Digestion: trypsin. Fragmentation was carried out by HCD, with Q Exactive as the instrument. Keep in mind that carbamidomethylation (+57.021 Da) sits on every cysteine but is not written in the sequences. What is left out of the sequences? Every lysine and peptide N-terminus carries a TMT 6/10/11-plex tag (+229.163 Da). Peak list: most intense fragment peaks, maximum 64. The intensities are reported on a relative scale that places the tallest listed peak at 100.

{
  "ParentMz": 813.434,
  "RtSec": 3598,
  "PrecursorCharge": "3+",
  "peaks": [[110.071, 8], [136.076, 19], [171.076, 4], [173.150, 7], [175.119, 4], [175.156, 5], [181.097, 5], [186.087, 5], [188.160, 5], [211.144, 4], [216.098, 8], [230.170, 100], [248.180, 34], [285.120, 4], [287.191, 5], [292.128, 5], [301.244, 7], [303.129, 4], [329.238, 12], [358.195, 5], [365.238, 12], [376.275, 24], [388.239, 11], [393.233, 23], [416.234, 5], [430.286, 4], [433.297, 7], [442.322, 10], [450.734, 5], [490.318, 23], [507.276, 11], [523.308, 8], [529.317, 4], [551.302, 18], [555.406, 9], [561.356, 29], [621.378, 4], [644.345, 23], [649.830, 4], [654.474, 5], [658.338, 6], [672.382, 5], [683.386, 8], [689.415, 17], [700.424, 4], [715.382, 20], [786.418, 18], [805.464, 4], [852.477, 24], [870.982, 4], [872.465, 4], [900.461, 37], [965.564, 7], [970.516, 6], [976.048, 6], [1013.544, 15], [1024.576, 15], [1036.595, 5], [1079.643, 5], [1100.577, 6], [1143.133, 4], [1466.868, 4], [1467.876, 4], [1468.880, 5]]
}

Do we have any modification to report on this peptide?
No, none to report.

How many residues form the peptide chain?
19 amino acid residues.

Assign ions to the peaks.
* 136.076 = Imm-Y
* 186.087 = internal-AN
* 216.098 = internal-NT
* 230.170 = intact tag
* 285.120 = internal-SNT-H2O
* 287.191 = b1+
* 292.128 = internal-YQ
* 303.129 = internal-SNT
* 376.275 = y1+
* 388.239 = a2+
* 416.234 = b2+
* 490.318 = y2+
* 529.317 = b3+
* 561.356 = y3+
* 644.345 = b4+
* 672.382 = y4-NH3+
* 689.415 = y4+
* 715.382 = b5+
* 786.418 = b6+
* 852.477 = y5+
* 872.465 = a7+
* 900.461 = b7+
* 965.564 = y6+
* 1013.544 = b8+
* 1036.595 = y7+
* 1100.577 = b9+

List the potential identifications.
{"GELDAANISNTSAIYQANK": "99%"}

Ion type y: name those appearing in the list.
y1, y2, y3, y4, y5, y6 and y7.

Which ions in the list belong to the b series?
b1, b2, b3, b4, b5, b6, b7, b8 and b9.

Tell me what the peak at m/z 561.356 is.
The peak at m/z 561.356 comes from y3+, that is, the last 3 residues (ANK), charge 1+.